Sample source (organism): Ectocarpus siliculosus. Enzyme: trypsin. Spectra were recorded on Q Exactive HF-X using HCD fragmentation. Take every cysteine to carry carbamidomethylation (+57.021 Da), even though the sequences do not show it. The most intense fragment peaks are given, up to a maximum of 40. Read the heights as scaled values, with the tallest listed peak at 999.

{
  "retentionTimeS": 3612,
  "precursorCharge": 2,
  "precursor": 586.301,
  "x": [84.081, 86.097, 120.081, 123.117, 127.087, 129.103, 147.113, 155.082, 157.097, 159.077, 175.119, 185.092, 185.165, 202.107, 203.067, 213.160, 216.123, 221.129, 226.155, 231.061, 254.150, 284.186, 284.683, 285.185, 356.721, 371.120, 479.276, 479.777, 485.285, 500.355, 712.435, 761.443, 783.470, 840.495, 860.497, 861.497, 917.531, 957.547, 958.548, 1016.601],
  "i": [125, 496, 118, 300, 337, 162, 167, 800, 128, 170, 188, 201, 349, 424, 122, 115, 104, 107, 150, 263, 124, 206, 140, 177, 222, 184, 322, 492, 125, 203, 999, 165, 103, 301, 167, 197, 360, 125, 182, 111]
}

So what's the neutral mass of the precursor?
Computed: 1170.587 Da. Method: (m/z − 1.00728) × 2.

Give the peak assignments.
175.12 is y1 +R, 500.36 is y4 +LLV, 712.44 is y6 +PD, 356.72 is y6(2+), 783.47 is y7 +A, 840.50 is y8 +G, 231.06 is b2 +DD, 371.12 is b4-H2O, 203.07 is a2, 86.10 is immonium L/I

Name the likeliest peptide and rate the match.
* DDTGAPDLLVR (secure)

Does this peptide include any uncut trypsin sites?
Count: 0.